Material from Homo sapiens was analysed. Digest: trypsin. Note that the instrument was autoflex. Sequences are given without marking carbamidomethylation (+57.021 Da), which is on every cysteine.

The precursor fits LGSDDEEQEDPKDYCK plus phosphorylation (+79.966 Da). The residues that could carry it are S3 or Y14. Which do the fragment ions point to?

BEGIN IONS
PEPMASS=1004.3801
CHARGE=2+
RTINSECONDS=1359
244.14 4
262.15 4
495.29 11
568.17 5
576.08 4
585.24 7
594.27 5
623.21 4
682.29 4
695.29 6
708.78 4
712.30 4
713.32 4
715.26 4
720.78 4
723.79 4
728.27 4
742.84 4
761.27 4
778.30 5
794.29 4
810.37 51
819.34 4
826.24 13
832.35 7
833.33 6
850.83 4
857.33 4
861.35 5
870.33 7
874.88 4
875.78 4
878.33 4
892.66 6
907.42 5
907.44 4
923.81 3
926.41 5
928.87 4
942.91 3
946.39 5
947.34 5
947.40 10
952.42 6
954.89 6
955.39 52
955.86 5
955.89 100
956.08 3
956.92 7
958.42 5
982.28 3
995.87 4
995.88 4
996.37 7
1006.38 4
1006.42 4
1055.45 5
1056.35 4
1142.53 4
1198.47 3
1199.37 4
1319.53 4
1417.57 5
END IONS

Supporting ion data: y4 at 585.24, y6 at 810.37 and b7 at 826.24. Fit: S3, not Y14. The site is S3, that is, LGS[Phospho]DDEEQEDPKDYCK.

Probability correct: 99%
What each peak is: 955.89: p-H3PO4++ isotope, 955.39: p-H3PO4++, 810.37: y6, 826.24: b7, 585.24: y4, 870.33: y14-H3PO4++, 996.37: p-NH3++ isotope, 568.17: b5, 778.30: y12++, 907.42: y7-H2O, 728.27: b7-H3PO4, 761.27: b13-NH3++, 713.32: y5, 995.87: p-NH3++, 720.78: b13-H3PO4++